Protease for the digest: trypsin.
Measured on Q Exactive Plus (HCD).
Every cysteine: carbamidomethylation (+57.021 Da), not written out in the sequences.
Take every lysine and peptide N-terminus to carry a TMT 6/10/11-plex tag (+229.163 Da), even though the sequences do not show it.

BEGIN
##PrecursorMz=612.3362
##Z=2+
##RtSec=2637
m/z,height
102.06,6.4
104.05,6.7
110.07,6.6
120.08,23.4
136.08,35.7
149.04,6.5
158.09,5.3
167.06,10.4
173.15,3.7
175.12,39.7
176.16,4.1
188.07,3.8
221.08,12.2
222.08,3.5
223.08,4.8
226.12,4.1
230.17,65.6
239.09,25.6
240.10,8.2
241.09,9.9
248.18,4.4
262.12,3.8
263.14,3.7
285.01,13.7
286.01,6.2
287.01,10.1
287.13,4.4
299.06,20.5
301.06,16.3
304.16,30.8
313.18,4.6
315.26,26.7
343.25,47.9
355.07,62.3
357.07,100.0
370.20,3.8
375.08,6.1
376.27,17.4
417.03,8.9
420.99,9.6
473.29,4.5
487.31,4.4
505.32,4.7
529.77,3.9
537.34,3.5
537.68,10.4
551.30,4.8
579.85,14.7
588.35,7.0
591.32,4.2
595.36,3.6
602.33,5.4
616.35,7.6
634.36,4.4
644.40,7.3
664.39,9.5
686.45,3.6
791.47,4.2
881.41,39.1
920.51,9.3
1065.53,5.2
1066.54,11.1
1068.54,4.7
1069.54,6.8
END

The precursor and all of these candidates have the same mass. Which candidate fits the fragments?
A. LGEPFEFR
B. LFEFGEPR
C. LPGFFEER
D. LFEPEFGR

LPGFFEER, listed as C. Tally of matched b and y ions: 3 for A, 3 for B, 7 for C and 3 for D.

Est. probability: 0.99
Peak labels: {"175.12": "y1", "304.16": "y2", "881.41": "y7", "343.25": "b1", "644.40": "b4", "791.47": "b5", "920.51": "b6", "158.09": "y1-NH3", "287.13": "y2-NH3", "315.26": "a1", "102.06": "E immonium", "120.08": "F immonium", "230.17": "cleaved tag"}